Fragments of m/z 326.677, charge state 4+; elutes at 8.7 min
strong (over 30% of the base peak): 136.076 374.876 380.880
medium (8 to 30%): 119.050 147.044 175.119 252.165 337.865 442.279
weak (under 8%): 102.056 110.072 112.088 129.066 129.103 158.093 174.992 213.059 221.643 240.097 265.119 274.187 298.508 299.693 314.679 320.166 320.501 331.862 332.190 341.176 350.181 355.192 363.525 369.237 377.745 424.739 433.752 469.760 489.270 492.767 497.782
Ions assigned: {"E immonium": 102.056, "R-NH3 immonium": 112.088, "Y immonium": 136.076, "y1-NH3": 158.093, "y1": 175.119, "y4++": 221.643, "y6+++": 252.165, "a2": 265.119, "y2": 274.187, "y5++": 299.693, "y8+++": 337.865, "y6++": 377.745, "y9+++": 380.880, "y7-NH3++": 433.752, "y4": 442.279, "y8-NH3++": 497.782}
Best hit: YEQERRPAVR [0.99]
Theoretical neutral mass: 1302.6793 Da | Intensity explained: 66% | Bond coverage: 7 of 9 | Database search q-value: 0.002 | From protein: Scaffold attachment factor B1 (SAFB, Q15424) | Position in protein: 702-711 | Organism: Homo sapiens | Neutral mass: 1302.679 Da

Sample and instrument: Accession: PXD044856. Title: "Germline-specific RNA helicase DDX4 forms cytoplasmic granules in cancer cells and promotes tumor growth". The sample under study is from Homo sapiens. Sample conditions: treatment: anti-DDX4 immunoprecipitation; extract: immunoprecipitate. Digest: trypsin. Fragmentation: HCD; instrument: LTQ Orbitrap Elite.